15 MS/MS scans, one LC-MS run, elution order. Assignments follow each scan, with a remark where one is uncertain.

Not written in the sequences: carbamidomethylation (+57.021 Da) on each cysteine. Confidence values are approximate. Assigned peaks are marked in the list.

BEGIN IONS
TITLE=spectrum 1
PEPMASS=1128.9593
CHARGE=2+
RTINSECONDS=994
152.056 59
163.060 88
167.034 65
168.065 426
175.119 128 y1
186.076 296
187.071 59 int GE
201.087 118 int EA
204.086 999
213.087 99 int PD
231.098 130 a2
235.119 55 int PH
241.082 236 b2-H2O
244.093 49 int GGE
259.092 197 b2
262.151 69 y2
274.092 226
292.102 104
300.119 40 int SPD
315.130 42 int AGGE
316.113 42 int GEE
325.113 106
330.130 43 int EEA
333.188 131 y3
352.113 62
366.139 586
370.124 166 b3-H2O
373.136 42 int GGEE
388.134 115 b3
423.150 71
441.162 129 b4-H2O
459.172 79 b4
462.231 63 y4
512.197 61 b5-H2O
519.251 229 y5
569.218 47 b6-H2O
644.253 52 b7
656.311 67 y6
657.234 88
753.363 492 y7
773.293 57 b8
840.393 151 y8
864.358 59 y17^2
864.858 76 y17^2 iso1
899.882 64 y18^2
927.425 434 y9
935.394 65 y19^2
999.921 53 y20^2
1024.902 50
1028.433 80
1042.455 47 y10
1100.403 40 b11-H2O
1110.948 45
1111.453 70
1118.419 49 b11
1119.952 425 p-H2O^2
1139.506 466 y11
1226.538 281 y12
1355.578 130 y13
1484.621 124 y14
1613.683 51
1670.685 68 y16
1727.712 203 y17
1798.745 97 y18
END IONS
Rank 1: EEEAAGGEEESPDSSPHGEASR [confident]
Modified residues: none | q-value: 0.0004

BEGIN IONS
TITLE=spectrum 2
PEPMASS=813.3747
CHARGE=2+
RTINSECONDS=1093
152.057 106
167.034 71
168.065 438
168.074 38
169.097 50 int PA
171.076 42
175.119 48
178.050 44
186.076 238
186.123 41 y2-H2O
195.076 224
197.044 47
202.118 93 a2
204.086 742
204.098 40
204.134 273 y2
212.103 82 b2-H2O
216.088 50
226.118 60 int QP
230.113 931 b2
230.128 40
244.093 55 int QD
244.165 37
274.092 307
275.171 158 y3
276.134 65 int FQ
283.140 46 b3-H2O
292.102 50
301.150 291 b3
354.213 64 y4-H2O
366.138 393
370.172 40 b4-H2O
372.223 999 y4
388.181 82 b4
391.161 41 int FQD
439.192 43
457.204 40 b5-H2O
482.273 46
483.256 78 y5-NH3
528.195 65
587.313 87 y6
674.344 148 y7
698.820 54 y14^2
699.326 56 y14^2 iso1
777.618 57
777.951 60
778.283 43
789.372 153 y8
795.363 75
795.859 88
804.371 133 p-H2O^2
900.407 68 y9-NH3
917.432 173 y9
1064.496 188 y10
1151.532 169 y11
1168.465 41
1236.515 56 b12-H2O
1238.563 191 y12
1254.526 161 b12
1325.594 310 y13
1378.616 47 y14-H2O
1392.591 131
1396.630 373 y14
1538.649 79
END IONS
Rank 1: TQASSSFQDSSQPAGK [confident]
Modified residues: none | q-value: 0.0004

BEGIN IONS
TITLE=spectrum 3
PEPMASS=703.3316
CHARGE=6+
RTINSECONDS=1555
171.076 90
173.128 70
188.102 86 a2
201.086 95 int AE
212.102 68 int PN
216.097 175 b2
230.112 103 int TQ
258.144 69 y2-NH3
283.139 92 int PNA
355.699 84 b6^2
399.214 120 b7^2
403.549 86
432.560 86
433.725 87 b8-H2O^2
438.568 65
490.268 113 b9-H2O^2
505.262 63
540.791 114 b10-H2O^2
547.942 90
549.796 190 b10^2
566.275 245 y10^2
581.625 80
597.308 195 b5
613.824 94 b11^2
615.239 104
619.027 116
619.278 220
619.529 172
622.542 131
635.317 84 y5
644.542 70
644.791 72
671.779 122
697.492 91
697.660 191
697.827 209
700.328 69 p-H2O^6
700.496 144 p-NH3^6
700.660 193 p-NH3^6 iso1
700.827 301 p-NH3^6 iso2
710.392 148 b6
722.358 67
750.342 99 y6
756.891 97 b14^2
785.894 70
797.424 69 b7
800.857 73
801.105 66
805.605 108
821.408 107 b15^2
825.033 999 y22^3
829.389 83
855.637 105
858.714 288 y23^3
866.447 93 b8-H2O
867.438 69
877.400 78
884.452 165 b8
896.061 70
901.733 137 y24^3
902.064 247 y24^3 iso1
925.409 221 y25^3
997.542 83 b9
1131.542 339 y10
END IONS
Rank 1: NTRPQISSLTQSQAETPSGDM(+15.99)HQHEGHIPNAVDSCLQK [probable]
Modified residues: oxidation on M21 | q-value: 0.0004

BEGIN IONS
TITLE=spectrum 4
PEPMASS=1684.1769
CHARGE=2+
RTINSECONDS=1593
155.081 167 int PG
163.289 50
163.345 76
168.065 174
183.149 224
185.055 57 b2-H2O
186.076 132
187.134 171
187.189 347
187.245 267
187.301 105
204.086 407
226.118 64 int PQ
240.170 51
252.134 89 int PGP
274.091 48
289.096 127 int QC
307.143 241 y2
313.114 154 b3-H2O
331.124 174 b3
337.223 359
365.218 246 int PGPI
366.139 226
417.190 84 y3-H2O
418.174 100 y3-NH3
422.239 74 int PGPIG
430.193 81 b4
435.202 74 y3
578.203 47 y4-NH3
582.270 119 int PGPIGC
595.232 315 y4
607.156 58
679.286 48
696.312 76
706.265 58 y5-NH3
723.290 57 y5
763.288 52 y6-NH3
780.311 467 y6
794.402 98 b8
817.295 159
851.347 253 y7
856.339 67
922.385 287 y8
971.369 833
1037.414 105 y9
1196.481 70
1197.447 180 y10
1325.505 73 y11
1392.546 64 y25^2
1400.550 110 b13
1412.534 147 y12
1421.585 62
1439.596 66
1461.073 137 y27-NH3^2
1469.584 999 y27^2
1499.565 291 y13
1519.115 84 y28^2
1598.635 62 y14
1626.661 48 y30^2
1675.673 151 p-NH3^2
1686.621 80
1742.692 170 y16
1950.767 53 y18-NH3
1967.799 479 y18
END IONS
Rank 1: DSQVPGPIGCNCDPQGSVSSQCDAAGQCQCK [confident]
Modified residues: only the fixed ones | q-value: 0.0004

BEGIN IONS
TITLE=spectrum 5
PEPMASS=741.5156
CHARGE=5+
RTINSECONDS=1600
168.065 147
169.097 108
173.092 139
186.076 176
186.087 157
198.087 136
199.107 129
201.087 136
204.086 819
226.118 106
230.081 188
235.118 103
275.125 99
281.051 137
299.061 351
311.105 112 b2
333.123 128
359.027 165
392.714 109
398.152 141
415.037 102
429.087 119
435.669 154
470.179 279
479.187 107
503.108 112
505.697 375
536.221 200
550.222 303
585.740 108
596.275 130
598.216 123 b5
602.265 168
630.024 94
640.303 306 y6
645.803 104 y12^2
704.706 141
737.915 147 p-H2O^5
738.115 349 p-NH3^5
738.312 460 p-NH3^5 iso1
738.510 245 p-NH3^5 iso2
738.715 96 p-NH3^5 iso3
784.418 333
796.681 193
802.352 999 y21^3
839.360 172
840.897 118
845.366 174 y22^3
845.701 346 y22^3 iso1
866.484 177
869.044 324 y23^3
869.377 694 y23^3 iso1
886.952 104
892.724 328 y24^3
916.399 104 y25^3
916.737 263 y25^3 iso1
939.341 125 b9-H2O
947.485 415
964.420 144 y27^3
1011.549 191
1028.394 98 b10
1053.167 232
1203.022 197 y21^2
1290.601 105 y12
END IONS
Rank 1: YM(+15.99)GTESQGSAAAEPEDDSFHWTPHTSVEPGHSDK [probable]
Modified residues: oxidation on M2 | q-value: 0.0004

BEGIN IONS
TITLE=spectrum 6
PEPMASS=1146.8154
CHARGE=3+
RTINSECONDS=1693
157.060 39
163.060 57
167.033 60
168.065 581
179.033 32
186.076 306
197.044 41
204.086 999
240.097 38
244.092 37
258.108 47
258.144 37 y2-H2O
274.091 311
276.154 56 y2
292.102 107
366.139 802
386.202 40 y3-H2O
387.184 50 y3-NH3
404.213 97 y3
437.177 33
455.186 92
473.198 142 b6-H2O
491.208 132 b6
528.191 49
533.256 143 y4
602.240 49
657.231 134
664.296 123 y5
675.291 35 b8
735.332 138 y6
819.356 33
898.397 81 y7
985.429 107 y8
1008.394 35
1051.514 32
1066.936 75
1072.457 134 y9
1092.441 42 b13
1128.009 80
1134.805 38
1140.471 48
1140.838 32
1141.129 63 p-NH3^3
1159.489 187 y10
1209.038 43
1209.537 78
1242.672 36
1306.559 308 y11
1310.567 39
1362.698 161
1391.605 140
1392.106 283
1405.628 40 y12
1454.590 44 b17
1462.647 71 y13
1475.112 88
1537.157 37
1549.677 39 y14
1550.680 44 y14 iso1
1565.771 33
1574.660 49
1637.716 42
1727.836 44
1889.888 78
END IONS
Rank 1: TSGSGTPSGSSADSSTSSSSSSSGVFSSSYAMEQEK [confident]
Modified residues: none | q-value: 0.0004

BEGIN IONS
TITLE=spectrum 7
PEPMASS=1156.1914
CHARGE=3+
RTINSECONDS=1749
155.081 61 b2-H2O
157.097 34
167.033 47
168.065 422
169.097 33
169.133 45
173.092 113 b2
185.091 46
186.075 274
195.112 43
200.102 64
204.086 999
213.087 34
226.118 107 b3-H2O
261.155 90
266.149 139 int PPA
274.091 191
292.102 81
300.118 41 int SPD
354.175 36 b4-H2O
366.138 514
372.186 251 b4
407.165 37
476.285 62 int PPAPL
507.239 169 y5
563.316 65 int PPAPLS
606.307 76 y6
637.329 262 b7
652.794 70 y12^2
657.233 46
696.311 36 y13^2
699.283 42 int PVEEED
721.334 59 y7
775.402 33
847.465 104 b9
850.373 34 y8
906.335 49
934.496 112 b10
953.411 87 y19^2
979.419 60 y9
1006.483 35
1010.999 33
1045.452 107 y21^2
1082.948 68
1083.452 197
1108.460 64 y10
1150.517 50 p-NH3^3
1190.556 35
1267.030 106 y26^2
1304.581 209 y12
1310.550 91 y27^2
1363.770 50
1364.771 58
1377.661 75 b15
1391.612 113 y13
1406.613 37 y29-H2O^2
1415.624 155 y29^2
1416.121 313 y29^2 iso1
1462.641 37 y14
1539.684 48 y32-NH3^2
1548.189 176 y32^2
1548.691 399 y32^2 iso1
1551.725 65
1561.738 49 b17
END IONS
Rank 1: ATAQPPAPLSPDSGSPSPDSGSASPVEEEDVGSSEK [probable]
Modified residues: none | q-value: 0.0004

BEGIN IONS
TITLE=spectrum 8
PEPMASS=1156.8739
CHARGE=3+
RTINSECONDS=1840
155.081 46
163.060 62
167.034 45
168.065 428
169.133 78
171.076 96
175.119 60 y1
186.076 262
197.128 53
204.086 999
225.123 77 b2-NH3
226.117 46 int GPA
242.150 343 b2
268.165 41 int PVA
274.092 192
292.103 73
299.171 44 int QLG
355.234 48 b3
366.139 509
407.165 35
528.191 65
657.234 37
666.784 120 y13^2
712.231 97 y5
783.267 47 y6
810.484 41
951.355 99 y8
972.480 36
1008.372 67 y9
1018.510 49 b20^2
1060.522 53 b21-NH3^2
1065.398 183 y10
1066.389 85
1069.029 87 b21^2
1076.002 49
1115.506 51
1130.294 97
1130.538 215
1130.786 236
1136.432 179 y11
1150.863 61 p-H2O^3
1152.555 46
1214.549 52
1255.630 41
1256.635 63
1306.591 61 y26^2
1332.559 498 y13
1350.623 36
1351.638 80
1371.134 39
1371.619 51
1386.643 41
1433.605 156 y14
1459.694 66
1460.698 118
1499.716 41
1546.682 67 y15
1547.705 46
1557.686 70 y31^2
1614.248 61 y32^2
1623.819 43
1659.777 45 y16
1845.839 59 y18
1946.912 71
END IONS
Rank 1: LQLGTSQEGQGQTASHGELLTPVAGGPAAGCCCR [probable]
Modified residues: only the fixed ones | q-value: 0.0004

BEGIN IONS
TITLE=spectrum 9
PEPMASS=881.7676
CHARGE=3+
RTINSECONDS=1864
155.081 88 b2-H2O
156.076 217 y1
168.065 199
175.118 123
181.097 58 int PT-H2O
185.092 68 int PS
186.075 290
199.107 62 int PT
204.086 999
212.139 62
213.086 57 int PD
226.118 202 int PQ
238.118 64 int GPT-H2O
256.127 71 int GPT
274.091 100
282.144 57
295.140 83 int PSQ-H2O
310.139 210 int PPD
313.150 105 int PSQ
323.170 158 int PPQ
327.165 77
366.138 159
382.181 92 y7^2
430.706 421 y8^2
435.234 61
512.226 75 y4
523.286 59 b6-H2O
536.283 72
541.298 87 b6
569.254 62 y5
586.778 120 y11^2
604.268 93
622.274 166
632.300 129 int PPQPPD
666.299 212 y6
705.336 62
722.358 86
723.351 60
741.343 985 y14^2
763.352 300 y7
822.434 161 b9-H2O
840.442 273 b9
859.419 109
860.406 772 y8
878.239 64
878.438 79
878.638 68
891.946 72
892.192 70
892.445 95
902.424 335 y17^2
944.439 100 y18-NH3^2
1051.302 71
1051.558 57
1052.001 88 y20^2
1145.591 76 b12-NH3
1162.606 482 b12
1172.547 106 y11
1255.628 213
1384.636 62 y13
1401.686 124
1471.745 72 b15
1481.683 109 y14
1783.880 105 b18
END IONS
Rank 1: ATLGPTPTTPPQPPDPSQPPPGPMQH [probable]
Modified residues: none | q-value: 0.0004

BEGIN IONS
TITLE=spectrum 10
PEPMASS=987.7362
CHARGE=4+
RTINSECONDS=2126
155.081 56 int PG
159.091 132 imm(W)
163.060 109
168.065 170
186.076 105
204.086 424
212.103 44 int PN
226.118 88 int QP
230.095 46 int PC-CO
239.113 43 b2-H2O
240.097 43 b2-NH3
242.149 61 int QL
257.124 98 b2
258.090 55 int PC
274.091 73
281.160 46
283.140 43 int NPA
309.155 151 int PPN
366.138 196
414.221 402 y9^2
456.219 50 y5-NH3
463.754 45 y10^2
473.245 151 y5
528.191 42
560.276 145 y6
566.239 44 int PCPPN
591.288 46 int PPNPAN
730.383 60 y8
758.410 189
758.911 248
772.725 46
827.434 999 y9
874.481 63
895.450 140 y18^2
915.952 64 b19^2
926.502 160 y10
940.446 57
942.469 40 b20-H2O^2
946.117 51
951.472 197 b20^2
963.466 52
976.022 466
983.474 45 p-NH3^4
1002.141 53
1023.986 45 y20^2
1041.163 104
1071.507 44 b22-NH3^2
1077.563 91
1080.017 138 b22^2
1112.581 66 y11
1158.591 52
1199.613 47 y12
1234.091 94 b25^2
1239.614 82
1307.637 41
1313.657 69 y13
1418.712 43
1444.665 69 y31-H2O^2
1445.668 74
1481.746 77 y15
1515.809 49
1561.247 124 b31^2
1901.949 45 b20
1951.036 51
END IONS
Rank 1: QQPQLPRPPTTGGSEGAGAAPCPPNPANSWVPGLSPGGSR [probable]
Modified residues: only the fixed ones | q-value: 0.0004

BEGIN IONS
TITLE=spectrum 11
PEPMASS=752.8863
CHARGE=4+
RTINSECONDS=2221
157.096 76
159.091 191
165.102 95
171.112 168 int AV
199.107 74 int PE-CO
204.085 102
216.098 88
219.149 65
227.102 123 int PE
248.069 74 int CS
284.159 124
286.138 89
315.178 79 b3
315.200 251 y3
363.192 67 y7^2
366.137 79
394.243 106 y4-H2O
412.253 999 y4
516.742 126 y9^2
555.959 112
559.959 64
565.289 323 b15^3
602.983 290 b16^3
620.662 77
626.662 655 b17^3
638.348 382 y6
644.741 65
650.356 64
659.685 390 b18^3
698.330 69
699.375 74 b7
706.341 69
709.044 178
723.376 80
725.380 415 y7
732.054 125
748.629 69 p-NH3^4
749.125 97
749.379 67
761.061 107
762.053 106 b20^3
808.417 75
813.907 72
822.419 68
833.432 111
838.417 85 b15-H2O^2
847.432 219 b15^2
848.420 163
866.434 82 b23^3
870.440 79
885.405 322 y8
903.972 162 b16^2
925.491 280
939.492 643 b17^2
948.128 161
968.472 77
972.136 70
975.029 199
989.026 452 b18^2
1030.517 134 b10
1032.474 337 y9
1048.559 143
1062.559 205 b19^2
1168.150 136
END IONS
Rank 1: GTRALEATTEHIRQELAVFCSPEPPAK [probable]
Modified residues: only the fixed ones | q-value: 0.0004

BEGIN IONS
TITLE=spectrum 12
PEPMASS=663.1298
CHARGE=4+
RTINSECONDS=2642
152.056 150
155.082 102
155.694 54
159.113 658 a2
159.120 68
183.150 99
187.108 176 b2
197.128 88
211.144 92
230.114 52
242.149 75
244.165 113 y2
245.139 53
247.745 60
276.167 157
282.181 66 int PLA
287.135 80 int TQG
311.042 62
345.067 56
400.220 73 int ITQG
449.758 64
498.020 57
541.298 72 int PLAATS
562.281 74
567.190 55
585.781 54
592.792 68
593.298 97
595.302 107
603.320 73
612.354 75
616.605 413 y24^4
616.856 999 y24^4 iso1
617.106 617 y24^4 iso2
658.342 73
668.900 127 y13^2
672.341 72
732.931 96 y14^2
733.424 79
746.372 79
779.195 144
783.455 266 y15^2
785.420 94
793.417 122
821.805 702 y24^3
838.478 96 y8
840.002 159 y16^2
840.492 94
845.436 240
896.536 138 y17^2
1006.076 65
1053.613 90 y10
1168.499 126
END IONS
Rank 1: SVPLAATSMLITQGLISKGILSSHPK [probable]
Modified residues: none | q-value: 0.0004

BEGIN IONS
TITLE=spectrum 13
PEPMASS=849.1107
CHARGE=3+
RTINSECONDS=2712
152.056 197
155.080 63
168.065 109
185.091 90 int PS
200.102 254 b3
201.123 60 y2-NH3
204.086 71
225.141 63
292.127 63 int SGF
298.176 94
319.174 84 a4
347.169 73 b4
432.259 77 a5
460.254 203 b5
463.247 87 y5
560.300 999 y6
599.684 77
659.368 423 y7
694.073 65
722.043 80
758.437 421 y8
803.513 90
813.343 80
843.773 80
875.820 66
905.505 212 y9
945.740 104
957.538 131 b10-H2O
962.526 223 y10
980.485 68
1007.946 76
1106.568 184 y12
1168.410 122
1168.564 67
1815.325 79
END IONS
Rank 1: GAAFLSITTIYAETGSGFVVPSASAK [probable]
Modified residues: none | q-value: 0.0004

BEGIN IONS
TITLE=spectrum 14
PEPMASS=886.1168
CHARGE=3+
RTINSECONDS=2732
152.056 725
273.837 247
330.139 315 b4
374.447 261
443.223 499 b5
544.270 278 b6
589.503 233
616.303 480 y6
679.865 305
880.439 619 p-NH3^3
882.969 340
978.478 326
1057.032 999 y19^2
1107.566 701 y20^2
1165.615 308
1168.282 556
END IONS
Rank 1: GGNTLTGLALNYIFENSFKPEAGSR [possible]

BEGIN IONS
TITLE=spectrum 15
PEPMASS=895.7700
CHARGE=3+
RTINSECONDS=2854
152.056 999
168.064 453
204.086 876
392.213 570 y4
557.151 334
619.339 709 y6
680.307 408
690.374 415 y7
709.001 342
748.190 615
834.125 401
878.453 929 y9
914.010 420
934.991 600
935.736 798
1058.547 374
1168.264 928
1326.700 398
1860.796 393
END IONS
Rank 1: ENENSSPVAGAFGVFSTISTAVQSTGK [possible]

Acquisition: Digested with trypsin. Fragmented by HCD.